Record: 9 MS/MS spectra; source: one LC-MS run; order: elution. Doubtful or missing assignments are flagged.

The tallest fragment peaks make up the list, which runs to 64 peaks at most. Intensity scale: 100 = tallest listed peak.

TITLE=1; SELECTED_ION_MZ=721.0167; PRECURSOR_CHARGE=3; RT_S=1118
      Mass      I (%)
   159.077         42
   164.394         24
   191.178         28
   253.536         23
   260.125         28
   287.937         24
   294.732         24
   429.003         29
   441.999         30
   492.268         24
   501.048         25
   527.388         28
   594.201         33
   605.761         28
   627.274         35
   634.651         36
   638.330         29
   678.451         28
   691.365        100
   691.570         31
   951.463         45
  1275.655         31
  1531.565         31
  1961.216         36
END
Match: SATPASQQN[Deamidated]GPGSTGKPATSTSK (possible)
Marked peaks:
b2	159.077
b3	260.125
int PASQQN[Deamidated]	627.274
y20+++	634.651
y14++	638.330
y7	691.365
y20++	951.463
y14	1275.655

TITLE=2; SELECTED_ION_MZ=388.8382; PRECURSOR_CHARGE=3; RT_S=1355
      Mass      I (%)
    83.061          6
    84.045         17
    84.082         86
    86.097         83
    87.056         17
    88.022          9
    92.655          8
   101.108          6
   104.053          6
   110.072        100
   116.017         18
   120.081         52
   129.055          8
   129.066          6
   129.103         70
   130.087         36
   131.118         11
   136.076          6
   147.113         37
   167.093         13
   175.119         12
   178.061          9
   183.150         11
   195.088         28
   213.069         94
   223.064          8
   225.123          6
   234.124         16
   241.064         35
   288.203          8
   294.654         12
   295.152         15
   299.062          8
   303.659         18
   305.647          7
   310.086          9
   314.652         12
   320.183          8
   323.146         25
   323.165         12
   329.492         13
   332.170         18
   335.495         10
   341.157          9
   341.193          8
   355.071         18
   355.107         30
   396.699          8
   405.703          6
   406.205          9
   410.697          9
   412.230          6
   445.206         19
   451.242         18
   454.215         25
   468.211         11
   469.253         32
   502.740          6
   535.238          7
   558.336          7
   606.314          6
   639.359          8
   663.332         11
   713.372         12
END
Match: C[Carbamidomethyl]PN[Ammonia-loss]FGHGAGHK (likely)
Marked peaks:
immonium K-NH3	84.082
immonium K	101.108
immonium H	110.072
immonium F	120.081
y1-H2O	129.103
y1-NH3	130.087
y1	147.113
y6++	303.659
int GHGA	323.146
y7++	332.170
y10+++	335.495
y3	341.193
b3	355.107
y8++	405.703
y4	412.230
y9++	454.215
y5	469.253
y10++	502.740
y6	606.314
y7	663.332

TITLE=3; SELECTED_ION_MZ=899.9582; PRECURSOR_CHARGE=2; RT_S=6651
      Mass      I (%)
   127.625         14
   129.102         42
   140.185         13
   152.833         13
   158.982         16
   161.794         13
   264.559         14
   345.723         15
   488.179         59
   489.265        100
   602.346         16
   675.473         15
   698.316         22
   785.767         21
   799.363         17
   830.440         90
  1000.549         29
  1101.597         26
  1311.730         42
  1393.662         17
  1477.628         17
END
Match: C[Pyro-carbamidomethyl]KTDPLTGLPMLPASSK (unlikely)
Marked peaks:
y1-H2O	129.102
b4	488.179
y5	489.265
y6	602.346
b6	698.316
b7	799.363
y8	830.440
y10	1000.549
y11	1101.597
y13	1311.730

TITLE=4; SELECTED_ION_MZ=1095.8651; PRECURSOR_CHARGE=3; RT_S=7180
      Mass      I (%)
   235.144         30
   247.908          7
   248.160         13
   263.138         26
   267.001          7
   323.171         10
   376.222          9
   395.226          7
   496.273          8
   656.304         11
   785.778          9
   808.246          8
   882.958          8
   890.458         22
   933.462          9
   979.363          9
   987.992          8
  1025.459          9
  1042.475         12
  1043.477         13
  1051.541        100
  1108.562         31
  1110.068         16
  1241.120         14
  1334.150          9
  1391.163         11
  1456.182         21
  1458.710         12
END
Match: VYLEN[Deamidated]GETYNPPQPTVRPLMTEVC[Carbamidomethyl]TFTK (possible); or VYLENGETYN[Deamidated]PPQPTVRPLMTEVC[Carbamidomethyl]TFTK (unlikely)
Marked peaks (top candidate):
a2	235.144
y2	248.160
b2	263.138
int PPQ	323.171
b3	376.222
y3	395.226
y4	496.273
y5	656.304
y15++	890.458
y18++	1051.541
y19++	1108.562
y24++	1391.163

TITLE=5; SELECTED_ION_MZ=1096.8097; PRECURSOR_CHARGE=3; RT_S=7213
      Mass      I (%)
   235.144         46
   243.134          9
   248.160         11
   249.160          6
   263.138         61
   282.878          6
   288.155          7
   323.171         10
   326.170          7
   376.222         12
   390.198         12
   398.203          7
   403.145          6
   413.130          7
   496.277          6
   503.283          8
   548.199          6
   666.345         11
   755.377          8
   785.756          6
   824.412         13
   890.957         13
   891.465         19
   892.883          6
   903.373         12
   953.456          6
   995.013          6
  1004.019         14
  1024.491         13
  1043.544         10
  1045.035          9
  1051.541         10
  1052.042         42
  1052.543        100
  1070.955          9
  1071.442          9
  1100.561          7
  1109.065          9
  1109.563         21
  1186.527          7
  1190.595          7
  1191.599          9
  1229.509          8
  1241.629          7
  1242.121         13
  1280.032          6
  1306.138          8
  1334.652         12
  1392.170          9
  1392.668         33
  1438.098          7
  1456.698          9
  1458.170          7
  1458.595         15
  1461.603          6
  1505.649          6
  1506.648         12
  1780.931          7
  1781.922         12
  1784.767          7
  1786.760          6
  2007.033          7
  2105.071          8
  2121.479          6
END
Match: SLSQSDLTC[Carbamidomethyl]GVSFTPLDGC[Carbamidomethyl]GC[Carbamidomethyl]AEGTYLNEK plus a sodium ion in place of a proton (+21.982 Da), site not determined (possible)
Marked peaks:
b3	288.155
y3	390.198
b4-H2O	398.203
y4	503.283
y5	666.345
y7	824.412
y16++	903.373
y8	953.456
y9	1024.491
y19++	1070.955
y13	1458.595

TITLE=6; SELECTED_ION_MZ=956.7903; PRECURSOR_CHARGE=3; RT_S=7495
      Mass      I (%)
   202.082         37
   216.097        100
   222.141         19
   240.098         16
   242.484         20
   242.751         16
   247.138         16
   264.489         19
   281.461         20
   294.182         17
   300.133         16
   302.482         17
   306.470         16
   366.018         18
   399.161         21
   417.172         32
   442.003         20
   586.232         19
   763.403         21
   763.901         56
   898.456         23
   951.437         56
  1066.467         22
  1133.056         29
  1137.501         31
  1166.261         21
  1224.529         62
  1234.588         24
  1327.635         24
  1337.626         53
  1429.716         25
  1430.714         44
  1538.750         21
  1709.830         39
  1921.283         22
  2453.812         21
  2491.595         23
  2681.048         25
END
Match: SQNSWGTGDLLATSLISAN[Deamidated]GEEMAMRK (probable)
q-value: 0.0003
Protein match: Lamin A (LMNA, A0A671W445)
Organism: Sparus aurata
Marked peaks:
int NS	202.082
b2	216.097
b4-H2O	399.161
b4	417.172
b5-NH3	586.232
y8	951.437
y9	1066.467
y10	1137.501
y11	1224.529
y12	1337.626
y16	1709.830

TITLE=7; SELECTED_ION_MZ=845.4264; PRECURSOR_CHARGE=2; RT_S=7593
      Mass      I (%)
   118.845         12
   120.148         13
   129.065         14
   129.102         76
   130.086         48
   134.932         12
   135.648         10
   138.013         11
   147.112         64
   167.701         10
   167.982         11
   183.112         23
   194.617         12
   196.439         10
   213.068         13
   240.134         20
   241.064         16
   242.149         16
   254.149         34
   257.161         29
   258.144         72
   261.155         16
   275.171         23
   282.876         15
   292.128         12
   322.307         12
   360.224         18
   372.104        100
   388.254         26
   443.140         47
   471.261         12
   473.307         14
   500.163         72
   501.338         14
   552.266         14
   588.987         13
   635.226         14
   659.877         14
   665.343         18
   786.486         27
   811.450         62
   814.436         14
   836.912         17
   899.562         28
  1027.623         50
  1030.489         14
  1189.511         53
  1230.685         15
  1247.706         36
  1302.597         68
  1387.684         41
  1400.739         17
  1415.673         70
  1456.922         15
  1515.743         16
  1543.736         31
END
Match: C[Pyro-carbamidomethyl]PMAGYQIRELLQK (likely)
Marked peaks:
int AG	129.065
y1-H2O	129.102
y1-NH3	130.086
y1	147.112
a2	213.068
b2	241.064
int QI	242.149
y2-H2O	257.161
y2-NH3	258.144
y2	275.171
int YQ	292.128
b3	372.104
y3	388.254
b4	443.140
b5	500.163
y4	501.338
y11++	659.877
y6	786.486
parent-NH3++	836.912
y7	899.562
y8	1027.623
b10	1189.511
y10-NH3	1230.685
y10	1247.706
b11	1302.597
a12	1387.684
b12	1415.673
a13	1515.743
b13	1543.736

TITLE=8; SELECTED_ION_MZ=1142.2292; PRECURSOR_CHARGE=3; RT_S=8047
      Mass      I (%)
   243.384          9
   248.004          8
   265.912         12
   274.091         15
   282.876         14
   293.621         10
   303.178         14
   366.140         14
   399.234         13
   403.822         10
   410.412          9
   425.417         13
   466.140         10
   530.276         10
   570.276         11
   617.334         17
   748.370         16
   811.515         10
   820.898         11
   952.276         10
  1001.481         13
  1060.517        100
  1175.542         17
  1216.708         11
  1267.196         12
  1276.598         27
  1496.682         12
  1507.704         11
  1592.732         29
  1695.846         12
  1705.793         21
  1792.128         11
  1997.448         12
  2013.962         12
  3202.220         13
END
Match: VRAAMFPETLETGTTILSTQTDPSQMTNVQR as its M+1 isotope (probable)
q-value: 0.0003
Protein match: Junction plakoglobin a (JUP, A0A671TTF4)
Organism: Sparus aurata
Marked peaks:
y2	303.178
int PETLE	570.276
y5	617.334
y6	748.370
y9	1060.517
y10	1175.542
y11	1276.598
y14	1592.732
y15	1705.793

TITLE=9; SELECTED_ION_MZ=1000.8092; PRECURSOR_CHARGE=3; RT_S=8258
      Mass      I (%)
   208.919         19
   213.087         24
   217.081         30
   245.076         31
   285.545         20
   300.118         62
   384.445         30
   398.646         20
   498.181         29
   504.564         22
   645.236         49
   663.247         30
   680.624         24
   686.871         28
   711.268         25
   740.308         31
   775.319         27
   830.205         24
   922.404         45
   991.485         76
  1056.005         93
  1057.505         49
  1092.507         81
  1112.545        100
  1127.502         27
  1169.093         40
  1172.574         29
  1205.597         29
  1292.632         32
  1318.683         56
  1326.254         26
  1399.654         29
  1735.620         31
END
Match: STETDEIIEGEYNTVLIAVGRDAC[Carbamidomethyl]TDK as its M+1 isotope (probable)
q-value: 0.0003
Protein match: thioredoxin-disulfide reductase (NADPH) (TXNRD3, A0A671UZH0)
Organism: Sparus aurata
Marked peaks:
int TD	217.081
int DE	245.076
b3-H2O	300.118
b6-H2O	645.236
b6	663.247
y8	922.404
y18++	991.485
y19++	1056.005
y10	1092.507
y20++	1112.545
y21++	1169.093
y11	1205.597
y12	1318.683

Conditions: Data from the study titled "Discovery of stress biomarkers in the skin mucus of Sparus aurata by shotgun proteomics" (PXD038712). The sample material stems from Sparus aurata. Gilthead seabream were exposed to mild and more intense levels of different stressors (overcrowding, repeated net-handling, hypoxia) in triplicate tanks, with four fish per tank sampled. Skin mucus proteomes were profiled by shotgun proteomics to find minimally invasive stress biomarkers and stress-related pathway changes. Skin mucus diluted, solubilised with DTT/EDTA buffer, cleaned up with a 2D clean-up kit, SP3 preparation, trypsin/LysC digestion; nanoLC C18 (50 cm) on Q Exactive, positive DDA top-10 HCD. Sample details: material: skin mucus; treatment: hypoxia. The protease here was trypsin. The data come from Q Exactive.